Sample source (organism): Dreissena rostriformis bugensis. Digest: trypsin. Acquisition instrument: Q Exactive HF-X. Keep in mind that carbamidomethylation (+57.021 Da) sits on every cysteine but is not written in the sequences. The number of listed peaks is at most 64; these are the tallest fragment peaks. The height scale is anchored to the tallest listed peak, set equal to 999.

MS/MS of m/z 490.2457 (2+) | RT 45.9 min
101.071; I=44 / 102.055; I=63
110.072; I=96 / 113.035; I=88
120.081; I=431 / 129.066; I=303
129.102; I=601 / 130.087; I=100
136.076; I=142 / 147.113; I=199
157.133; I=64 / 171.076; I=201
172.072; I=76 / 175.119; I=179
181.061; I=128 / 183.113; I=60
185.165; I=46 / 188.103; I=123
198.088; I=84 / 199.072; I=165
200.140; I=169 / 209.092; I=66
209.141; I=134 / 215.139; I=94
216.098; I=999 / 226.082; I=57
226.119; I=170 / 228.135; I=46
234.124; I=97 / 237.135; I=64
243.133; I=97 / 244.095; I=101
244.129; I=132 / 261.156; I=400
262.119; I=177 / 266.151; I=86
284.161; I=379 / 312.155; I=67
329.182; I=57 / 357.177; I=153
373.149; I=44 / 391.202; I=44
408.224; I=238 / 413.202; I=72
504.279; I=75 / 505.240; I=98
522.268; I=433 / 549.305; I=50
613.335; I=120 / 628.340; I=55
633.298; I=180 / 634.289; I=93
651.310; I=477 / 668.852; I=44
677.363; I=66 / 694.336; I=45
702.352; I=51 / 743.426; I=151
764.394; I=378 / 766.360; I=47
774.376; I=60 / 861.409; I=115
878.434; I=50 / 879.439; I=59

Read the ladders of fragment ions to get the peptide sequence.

Precursor neutral mass is 978.477 Da (m/z 490.2457, charge state 2+).

For the y series, read from the C-terminus and start from water plus a proton (19.018):
y1 147.113: +128.095 = K
y2 261.156: +114.043 = N
y3 408.224: +147.068 = F
y4 522.268: +114.044 = N
y5 651.310: +129.042 = E
y6 764.394: +113.084 = L/I
y7 878.434: +114.040 = N
Taking the last y ion from MH+ leaves 101.05 = T

Reading the b ions from the N-terminus, with a proton (1.007) as the start:
b2 216.098: +215.091 = a gap that fits N + T, or Q + S (order open)
b3 329.182: +113.084 = L/I

The spectrum is assigned to TNIENFNK, calculated mass 978.477 Da. The steps do not tell L from I, so the letters chosen there are not shown by the ladders.

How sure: 0.99
Fragment assignments:
102.055: imm E
120.081: imm F
129.102: y1-H2O+
130.087: y1-NH3+
147.113: y1+
188.103: a2+
198.088: b2-H2O+
199.072: b2-NH3+
200.140: NI-CO internal
215.139: IE-CO internal
216.098: b2+
226.082: EN-H2O internal
228.135: NI internal
234.124: NF-CO internal
243.133: IE internal
244.095: EN internal
244.129: y2-NH3+
261.156: y2+
262.119: NF internal
312.155: b3-NH3+
329.182: b3+
357.177: NIE internal
391.202: y3-NH3+
408.224: y3+
505.240: y4-NH3+
522.268: y4+
633.298: y5-H2O+
634.289: y5-NH3+
651.310: y5+
764.394: y6+
861.409: y7-NH3+
878.434: y7+